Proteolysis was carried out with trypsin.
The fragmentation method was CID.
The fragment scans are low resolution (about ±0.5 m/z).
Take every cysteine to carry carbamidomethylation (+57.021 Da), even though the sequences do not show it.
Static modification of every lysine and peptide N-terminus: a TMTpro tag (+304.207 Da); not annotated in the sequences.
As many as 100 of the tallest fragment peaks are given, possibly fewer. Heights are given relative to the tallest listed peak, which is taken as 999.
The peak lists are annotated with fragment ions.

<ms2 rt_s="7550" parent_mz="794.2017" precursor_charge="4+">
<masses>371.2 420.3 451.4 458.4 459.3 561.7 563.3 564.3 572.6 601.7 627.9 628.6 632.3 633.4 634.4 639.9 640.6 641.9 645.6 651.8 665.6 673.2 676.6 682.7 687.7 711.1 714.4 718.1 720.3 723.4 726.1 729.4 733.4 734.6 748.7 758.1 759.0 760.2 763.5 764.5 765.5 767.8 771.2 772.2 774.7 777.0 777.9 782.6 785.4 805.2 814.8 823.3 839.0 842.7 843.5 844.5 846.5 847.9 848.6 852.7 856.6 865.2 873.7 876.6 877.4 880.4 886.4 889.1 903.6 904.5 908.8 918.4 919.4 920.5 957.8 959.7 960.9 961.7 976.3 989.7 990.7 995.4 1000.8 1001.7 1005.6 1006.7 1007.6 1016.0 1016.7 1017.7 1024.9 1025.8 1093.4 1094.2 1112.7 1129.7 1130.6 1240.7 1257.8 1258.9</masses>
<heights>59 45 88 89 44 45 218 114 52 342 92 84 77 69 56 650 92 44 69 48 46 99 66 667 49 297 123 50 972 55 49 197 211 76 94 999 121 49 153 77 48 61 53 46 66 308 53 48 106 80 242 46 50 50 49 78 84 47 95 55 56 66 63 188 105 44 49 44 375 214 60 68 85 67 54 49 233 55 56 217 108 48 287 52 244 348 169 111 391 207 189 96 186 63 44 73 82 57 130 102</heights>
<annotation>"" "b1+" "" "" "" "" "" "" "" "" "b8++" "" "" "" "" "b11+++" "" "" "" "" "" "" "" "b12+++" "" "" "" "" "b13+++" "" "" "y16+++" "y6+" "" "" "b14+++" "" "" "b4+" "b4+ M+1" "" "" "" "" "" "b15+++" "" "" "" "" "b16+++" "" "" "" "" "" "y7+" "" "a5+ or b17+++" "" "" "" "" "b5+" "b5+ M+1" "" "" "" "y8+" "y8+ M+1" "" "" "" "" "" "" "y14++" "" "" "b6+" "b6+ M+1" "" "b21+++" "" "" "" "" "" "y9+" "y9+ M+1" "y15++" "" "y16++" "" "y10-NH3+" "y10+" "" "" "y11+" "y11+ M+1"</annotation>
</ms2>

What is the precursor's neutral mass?
Take the m/z, subtract 1.00728, multiply what remains by 4, and you get 3172.778 Da.

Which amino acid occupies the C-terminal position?
Arginine, written R.

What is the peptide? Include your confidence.
  DTLELLHQKDDQILGLTSQLER - 0.99

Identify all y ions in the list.
y6, y7, y8, y9, y10, y11, y14, y15 and y16.

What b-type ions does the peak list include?
b1, b4, b5, b6, b8, b11, b12, b13, b14, b15, b16 and b21.